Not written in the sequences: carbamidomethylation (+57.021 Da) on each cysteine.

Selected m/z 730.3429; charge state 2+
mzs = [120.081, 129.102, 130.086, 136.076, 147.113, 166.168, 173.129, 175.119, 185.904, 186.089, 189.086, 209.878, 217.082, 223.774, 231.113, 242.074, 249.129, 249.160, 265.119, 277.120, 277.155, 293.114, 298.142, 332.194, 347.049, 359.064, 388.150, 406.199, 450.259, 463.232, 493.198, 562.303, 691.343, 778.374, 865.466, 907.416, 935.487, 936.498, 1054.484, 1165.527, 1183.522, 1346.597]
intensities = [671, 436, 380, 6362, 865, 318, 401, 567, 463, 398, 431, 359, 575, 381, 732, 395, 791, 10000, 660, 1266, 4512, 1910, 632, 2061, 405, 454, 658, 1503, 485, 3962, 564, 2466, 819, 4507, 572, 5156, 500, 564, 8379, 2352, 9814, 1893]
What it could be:
1. IYEFESEVMGQK, very high
Modified residues: none
Calculated monoisotopic mass: 1458.6701 Da
Cleavages seen: 10 of 11
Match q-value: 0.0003
Protein match: DNA topoisomerase (LOC113491870, A0A7E5V9A9)
Residues whose order the peaks leave open: G10-Q11
Labelled peaks: imm(F) = 120.081; y1-H2O = 129.102; y1-NH3 = 130.086; imm(Y) = 136.076; y1 = 147.113; int(GQ) = 186.089; int(ES-CO) = 189.086; int(ES) = 217.082; a2 = 249.160; int(YE-CO) = 265.119; int(EF) = 277.120; b2 = 277.155; int(YE) = 293.114; y3 = 332.194; b3 = 406.199; y4 = 463.232; y5 = 562.303; y6 = 691.343; y7 = 778.374; y8 = 907.416; y9 = 1054.484; y10-H2O = 1165.527; y10 = 1183.522; y11 = 1346.597

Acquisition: Species listed for the study: Spodoptera frugiperda and Trichoplusia ni. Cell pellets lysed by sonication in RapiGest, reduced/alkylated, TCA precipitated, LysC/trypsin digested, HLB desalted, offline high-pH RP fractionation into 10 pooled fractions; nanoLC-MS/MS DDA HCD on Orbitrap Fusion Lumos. The sample: strain: High Five; material: cells; extract: tryptic peptides, high pH reversed-phase prefractionated; method: MaxQuant Andromeda peak list, HCD FTMS. Protein digestion was performed with trypsin. Charge deconvolution was applied to those fragments whose charge was readable.